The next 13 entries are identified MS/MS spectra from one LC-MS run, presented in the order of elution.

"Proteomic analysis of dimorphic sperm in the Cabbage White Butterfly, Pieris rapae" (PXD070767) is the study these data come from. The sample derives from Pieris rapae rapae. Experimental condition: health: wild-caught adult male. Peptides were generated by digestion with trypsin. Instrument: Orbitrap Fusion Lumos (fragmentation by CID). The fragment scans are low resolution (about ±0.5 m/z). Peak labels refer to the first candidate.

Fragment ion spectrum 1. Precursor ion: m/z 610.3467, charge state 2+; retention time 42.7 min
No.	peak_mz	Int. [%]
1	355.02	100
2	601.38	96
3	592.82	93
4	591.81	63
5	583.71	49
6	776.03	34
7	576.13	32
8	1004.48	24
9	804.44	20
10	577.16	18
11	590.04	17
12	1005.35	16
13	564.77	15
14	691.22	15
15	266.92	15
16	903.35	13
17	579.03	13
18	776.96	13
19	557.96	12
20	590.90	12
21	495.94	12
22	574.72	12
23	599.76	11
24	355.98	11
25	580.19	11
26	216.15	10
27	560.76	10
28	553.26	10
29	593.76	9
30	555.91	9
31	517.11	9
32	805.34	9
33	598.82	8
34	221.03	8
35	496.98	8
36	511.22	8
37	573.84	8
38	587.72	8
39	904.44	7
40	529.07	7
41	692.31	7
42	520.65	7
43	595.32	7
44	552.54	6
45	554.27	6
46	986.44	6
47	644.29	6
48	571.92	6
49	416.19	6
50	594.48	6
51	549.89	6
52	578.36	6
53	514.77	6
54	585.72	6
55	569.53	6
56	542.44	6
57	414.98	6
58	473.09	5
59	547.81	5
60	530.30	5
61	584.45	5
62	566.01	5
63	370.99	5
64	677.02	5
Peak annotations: 216.15 b2, 416.19 b4, 511.22 b5-H2O, 576.13 y6, 601.38 precursor-H2O²⁺, 644.29 b6, 691.22 y7, 692.31 y7 iso1, 804.44 y8, 805.34 y8 iso1, 903.35 y9, 904.44 y9 iso1, 986.44 y10-H2O, 1004.48 y10, 1005.35 y10 iso1
Assignment: SKTVLDGSVSVK (90%)
Precursor neutral mass: 1218.679 Da

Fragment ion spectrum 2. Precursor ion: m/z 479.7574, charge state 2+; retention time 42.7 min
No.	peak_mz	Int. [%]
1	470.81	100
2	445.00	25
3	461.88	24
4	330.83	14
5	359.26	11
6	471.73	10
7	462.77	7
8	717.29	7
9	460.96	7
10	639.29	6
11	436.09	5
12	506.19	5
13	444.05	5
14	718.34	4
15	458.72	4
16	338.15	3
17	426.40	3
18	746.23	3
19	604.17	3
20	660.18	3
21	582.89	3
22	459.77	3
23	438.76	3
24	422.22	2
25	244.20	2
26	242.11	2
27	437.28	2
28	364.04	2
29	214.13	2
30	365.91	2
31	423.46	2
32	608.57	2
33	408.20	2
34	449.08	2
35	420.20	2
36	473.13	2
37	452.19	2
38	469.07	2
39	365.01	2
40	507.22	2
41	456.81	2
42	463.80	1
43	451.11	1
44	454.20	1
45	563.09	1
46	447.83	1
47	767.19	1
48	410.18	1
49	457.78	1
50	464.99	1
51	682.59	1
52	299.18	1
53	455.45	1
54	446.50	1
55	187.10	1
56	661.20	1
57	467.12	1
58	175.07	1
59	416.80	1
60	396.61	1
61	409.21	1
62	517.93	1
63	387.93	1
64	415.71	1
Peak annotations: 214.13 a2, 242.11 b2, 330.83 y6²⁺, 338.15 y2, 359.26 y7²⁺, 436.09 b5-NH3, 470.81 precursor-H2O²⁺, 506.19 y4, 507.22 y4 iso1, 604.17 b7-NH3, 660.18 y6, 661.20 y6 iso1, 717.29 y7, 718.34 y7 iso1
Assignment: QLGPGPAYR (99%)
Precursor neutral mass: 957.500 Da

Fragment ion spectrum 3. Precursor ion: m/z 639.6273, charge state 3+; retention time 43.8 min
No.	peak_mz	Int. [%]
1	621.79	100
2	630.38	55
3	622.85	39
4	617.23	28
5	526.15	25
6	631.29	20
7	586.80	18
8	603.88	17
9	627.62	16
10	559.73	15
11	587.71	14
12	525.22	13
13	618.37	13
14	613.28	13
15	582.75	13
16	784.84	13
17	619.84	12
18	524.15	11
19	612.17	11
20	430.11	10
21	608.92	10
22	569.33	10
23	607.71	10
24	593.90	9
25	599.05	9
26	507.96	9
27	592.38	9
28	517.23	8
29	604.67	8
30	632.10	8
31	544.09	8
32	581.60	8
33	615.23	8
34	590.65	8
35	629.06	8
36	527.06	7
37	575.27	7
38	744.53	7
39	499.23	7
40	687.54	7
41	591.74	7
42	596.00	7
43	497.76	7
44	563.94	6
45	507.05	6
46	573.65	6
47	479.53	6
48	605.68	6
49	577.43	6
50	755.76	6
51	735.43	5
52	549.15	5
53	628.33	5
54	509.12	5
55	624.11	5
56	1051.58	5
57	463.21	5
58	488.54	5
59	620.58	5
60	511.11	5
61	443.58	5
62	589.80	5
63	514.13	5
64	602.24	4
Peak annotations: 430.11 y4, 630.38 y11²⁺, 687.54 b12²⁺, 744.53 b13²⁺
Assignment: ELKSAEDEENDINPEGK (90%)
Precursor neutral mass: 1915.860 Da

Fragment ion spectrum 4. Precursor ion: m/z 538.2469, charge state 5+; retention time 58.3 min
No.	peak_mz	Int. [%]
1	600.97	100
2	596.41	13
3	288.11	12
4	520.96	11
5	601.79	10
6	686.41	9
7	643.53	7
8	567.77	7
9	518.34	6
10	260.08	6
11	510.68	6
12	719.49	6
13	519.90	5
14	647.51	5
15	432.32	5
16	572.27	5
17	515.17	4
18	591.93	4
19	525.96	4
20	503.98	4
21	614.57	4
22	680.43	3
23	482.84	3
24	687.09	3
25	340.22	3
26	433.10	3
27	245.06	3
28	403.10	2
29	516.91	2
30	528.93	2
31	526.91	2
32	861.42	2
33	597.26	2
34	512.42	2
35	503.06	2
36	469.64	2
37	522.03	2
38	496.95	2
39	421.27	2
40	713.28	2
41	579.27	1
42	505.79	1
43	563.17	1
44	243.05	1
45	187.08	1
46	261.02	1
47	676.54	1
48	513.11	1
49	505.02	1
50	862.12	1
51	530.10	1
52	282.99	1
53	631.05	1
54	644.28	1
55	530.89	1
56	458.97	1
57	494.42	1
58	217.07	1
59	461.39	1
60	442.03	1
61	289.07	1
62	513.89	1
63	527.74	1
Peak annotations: 260.08 a2, 288.11 b2, 340.22 y7²⁺, 403.10 b3, 600.97 b10²⁺, 686.41 y20³⁺
Assignment: TWDEVESDTHLIADHSGDAPHAAGR (90%)
Precursor neutral mass: 2686.198 Da

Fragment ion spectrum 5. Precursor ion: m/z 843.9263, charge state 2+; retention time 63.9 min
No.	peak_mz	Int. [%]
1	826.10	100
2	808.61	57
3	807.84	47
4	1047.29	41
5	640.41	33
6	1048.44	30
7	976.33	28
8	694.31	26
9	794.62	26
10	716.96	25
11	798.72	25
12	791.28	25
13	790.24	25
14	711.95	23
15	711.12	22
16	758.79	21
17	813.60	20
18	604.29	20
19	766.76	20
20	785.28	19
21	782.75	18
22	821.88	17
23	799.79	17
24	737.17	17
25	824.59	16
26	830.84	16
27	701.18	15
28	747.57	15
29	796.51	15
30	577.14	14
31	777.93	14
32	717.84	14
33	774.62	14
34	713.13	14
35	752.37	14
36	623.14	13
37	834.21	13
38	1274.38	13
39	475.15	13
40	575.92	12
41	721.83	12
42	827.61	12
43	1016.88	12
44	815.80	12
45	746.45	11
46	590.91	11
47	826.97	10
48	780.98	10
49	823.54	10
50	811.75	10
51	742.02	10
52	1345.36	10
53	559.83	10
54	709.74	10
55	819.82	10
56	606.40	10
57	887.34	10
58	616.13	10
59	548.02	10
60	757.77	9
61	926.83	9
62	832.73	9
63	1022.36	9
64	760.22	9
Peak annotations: 475.15 y4, 604.29 y5, 623.14 b6-NH3, 640.41 b6, 711.12 b7, 737.17 y13²⁺, 976.33 y8, 1047.29 y9, 1048.44 y9 iso1, 1274.38 y11, 1345.36 y12
Assignment: VNQANIAMQIEEAQK (99%)
Precursor neutral mass: 1685.838 Da

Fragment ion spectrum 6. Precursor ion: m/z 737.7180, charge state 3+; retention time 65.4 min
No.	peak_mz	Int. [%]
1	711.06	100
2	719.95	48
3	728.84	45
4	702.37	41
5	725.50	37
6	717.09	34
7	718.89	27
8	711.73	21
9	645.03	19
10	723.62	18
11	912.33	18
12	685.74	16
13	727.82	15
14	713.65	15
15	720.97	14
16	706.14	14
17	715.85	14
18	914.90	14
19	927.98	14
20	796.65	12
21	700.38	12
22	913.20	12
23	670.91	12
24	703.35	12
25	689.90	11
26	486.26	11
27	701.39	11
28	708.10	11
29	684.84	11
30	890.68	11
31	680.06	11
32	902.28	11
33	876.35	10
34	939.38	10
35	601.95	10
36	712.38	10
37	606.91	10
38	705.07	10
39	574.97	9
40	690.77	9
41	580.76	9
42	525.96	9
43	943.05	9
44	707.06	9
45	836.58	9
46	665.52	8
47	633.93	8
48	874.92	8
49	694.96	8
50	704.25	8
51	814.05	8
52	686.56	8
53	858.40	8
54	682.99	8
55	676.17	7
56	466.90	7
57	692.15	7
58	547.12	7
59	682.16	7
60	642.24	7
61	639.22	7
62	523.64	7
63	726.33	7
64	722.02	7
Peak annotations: 858.40 y16²⁺, 876.35 b17²⁺, 914.90 y17²⁺, 939.38 b10 or y8
Assignment: TGSHITGGDLYGIVHENTLVK (90%)
Precursor neutral mass: 2210.132 Da

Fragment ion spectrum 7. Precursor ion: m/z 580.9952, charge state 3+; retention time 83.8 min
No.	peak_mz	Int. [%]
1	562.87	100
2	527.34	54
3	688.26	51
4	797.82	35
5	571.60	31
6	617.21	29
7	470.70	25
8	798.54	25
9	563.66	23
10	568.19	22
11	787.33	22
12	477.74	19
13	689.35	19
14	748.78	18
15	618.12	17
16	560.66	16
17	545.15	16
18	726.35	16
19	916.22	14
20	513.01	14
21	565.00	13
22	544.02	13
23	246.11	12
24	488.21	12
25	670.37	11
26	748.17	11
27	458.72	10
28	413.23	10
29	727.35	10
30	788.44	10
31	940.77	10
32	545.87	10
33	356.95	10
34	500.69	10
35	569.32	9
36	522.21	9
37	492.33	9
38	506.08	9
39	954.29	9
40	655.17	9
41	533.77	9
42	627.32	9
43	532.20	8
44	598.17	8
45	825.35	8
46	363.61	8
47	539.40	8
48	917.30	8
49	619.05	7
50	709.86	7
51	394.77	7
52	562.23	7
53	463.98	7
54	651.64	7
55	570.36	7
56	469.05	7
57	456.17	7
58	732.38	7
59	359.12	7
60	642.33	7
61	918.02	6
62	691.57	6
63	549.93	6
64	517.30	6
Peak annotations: 246.11 y2, 359.12 y3, 363.61 b8²⁺, 413.23 b9²⁺, 458.72 y8²⁺, 477.74 b10²⁺, 488.21 y4, 527.34 b11²⁺, 544.02 y10²⁺, 562.87 b12²⁺, 617.21 y5, 688.26 y6, 689.35 y6 iso1, 726.35 b8, 748.78 b15²⁺, 787.33 y7, 788.44 y7 iso1, 797.82 b16²⁺, 825.35 b9
Assignment: AKAEAAIAVEVAEEIVK (99%)
Precursor neutral mass: 1739.964 Da

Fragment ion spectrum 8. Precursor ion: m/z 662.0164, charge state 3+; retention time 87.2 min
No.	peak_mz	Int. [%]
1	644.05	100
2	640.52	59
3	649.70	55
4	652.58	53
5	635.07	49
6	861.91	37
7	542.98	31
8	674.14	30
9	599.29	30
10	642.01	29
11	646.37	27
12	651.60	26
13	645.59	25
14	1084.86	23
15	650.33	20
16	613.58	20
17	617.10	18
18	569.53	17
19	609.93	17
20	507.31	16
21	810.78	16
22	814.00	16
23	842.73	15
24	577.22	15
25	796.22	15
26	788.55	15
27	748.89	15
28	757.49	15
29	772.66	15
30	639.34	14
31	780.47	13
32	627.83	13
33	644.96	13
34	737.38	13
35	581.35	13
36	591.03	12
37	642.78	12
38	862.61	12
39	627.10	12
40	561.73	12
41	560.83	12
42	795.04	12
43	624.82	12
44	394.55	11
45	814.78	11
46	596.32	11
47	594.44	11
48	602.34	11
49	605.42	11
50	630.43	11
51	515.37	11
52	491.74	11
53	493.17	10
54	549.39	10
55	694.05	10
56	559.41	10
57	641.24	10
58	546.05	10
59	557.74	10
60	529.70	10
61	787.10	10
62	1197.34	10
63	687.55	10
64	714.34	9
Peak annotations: 507.31 b10²⁺, 542.98 b11²⁺, 599.29 b12²⁺ or b6-H2O, 617.10 b6, 674.14 y6, 861.91 b17-H2O²⁺, 1197.34 b12
Assignment: GLGPEYNNPAALIDTTLPK (90%)
Precursor neutral mass: 1983.027 Da

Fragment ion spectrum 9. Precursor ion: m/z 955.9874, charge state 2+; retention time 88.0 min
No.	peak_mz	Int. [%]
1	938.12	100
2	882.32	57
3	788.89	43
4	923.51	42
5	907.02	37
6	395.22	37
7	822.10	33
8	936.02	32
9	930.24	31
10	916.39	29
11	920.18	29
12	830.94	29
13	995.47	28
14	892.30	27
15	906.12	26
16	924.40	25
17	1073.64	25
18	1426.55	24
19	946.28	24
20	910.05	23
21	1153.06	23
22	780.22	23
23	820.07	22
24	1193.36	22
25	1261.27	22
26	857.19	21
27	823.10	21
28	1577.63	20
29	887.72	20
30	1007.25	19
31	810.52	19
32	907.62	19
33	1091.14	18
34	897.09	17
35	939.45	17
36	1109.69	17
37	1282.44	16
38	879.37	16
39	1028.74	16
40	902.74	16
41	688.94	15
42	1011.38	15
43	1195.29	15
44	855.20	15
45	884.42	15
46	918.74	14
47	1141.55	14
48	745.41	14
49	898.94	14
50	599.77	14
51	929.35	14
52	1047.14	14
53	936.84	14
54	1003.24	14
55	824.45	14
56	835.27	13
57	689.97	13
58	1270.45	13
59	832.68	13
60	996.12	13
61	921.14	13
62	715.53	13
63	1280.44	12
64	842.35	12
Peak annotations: 395.22 y3, 882.32 y8, 916.39 b10, 995.47 y9, 1011.38 b11-H2O, 1282.44 y12, 1426.55 y14
Assignment: DAINAGSSSILTAESVFTK (90%)
Precursor neutral mass: 1909.960 Da

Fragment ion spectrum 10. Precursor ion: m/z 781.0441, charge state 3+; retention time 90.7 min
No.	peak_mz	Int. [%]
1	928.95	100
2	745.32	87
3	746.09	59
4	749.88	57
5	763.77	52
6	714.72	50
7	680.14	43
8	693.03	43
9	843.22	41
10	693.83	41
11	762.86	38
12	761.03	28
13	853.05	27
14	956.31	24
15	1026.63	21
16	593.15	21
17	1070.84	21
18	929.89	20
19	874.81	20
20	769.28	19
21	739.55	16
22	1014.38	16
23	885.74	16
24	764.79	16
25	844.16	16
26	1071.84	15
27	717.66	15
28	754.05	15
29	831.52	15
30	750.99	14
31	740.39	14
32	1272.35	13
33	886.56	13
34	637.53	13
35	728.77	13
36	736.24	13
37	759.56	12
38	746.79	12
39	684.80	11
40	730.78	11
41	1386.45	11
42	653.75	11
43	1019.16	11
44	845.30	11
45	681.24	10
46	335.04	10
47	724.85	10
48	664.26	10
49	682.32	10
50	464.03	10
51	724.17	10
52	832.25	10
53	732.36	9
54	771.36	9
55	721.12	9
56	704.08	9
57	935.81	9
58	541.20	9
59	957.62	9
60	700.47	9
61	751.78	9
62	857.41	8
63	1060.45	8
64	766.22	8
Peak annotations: 335.04 y2, 464.03 y3, 593.15 y4, 680.14 y5, 681.24 y5 iso1, 749.88 b14²⁺, 831.52 b15²⁺, 843.22 y6, 844.16 y6 iso1, 874.81 b16²⁺, 956.31 y7, 1014.38 y17²⁺, 1070.84 y18²⁺
Assignment: TVLTDADIETVNIIYSEEC(cam)R (90%)
Precursor neutral mass: 2340.110 Da

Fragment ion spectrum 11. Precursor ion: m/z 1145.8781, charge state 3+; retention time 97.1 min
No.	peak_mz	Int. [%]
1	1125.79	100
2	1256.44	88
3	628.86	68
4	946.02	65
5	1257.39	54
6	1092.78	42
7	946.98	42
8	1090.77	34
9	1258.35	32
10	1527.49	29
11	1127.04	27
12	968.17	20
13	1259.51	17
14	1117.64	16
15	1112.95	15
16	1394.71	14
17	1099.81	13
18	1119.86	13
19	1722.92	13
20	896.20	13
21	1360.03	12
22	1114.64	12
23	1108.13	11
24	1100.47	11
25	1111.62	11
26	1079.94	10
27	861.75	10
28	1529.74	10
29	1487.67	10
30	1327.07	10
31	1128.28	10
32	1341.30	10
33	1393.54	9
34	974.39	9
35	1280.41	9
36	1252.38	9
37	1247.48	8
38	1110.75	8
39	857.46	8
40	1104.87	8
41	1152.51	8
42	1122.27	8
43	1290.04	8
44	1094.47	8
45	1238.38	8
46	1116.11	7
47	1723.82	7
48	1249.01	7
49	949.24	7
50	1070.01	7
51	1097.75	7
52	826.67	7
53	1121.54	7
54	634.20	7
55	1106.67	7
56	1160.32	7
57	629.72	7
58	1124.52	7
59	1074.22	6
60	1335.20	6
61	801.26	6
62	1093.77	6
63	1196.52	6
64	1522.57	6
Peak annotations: 628.86 y12²⁺, 634.20 y6, 857.46 y17²⁺, 861.75 b16²⁺, 946.02 b18-H2O²⁺, 949.24 y9, 974.39 b19-H2O²⁺, 1090.77 b21²⁺, 1124.52 a11, 1152.51 b11, 1247.48 y24²⁺, 1256.44 y12, 1257.39 y12 iso1, 1280.41 b12, 1393.54 b13, 1522.57 b14, 1527.49 y15, 1722.92 b16, 1723.82 b16 iso1
Assignment: LGLGIDEDEPIQIEEASVGDVPPLEGEADDASR (90%)
Precursor neutral mass: 3434.612 Da

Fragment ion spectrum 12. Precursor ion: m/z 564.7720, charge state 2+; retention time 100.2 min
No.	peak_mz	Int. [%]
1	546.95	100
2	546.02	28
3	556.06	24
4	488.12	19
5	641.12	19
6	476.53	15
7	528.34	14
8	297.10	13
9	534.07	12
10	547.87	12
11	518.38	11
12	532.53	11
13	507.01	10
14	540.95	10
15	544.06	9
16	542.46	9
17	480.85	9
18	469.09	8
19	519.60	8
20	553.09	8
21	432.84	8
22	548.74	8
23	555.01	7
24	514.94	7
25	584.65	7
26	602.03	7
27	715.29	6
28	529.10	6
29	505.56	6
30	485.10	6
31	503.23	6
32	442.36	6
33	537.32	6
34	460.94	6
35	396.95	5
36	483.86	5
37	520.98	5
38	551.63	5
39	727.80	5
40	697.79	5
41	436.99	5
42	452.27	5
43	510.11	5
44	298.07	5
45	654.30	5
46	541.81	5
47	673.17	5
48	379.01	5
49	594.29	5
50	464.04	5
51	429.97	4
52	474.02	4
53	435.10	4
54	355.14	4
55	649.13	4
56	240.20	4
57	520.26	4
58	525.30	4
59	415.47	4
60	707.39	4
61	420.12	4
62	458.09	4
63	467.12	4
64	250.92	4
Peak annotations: 297.10 y2, 488.12 b5, 641.12 y5
Assignment: GVALFC(cam)ALDY (90%)
Precursor neutral mass: 1127.529 Da

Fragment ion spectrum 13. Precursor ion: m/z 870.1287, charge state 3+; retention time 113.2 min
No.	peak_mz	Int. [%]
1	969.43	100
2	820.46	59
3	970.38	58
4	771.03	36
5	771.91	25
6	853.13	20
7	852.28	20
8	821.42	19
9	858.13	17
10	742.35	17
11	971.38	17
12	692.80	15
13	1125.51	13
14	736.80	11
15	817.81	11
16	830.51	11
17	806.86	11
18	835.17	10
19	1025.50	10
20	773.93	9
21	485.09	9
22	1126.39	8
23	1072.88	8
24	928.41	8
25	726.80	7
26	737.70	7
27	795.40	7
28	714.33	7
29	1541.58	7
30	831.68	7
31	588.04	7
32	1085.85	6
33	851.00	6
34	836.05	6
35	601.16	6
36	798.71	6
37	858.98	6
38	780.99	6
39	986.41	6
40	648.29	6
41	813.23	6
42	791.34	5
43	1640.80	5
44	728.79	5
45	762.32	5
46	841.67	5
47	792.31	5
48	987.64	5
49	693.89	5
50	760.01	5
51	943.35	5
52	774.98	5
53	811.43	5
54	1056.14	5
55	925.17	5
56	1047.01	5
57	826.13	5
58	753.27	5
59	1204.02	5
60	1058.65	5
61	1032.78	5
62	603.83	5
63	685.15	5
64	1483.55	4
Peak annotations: 485.09 y8²⁺, 692.80 b13²⁺, 742.35 b14²⁺, 753.27 y6-H2O, 771.03 b15²⁺, 811.43 b16-H2O²⁺, 820.46 b16²⁺, 969.43 y8, 970.38 y8 iso1, 1125.51 y10, 1126.39 y10 iso1, 1483.55 b14
Assignment: LNPGDTLTLVC(cam)EAVGVPTPLISWR (90%)
Precursor neutral mass: 2607.364 Da